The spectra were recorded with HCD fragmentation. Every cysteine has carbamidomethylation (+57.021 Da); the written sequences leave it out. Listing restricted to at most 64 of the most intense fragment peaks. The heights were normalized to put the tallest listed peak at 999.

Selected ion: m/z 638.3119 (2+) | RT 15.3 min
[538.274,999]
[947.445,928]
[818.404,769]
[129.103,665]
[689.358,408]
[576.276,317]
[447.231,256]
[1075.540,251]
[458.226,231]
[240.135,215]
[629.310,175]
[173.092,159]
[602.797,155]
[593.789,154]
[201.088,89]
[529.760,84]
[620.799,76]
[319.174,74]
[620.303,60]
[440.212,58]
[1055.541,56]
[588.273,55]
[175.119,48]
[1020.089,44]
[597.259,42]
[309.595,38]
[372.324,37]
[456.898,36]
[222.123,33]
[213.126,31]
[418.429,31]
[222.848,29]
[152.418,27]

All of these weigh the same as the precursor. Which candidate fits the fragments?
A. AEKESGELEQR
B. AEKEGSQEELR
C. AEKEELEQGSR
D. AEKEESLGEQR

Which one? C, AEKEELEQGSR. b and y ions with a match: 8 for A, 8 for B, 12 for C and 9 for D.

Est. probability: 99%
Identified fragments: 173.092 = a2, 175.119 = y1, 201.088 = b2, 319.174 = y3, 440.212 = b4-18, 447.231 = y4, 458.226 = b4, 529.760 = y9-17^2, 538.274 = y9^2, 576.276 = y5, 593.789 = y10-18^2, 602.797 = y10^2, 629.310 = precursor-18^2, 689.358 = y6, 818.404 = y7, 947.445 = y8, 1075.540 = y9